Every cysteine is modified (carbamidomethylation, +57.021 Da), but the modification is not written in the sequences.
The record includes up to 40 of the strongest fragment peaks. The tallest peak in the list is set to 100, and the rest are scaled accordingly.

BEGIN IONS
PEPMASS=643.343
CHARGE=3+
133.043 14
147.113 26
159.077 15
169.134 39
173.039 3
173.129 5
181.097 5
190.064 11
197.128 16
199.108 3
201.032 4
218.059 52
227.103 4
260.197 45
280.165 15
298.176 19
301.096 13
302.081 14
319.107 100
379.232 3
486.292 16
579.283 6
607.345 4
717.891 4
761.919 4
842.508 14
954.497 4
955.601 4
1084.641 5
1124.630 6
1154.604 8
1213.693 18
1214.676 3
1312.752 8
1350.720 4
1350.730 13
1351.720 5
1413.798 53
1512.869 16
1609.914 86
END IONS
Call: CGTPVTVEELSRLPEIK (confident)
Mods: only the fixed ones; Explained intensity: 87%; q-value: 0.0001
Assignments:
b3	319.107
y14	1609.914
y12	1413.798
b2	218.059
y2	260.197
internal-PV-CO	169.134
y1	147.113
internal-TPV	298.176
y10	1213.693
y4	486.292
internal-PV	197.128
y13	1512.869
internal-TPV-H2O	280.165
internal-GT	159.077
a1	133.043
y7	842.508
b3-H2O	301.096
a2	190.064
y11	1312.752
y9	1084.641
internal-TP-H2O	181.097
internal-PE	227.103
y8	955.601
y10++	607.345
internal-TP	199.108

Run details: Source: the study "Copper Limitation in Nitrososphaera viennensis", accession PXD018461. The sample originates from Nitrososphaera viennensis EN76. The sample: strain: EN76; material: cells; treatment: copper limitation (TETA chelator); time: 13 days; extract: TRIzol protein extract. Proteins were proteolysed with trypsin. Instrument = Q Exactive Plus. Fragment m/z values are singly charged equivalents where a charge could be assigned, and as recorded otherwise.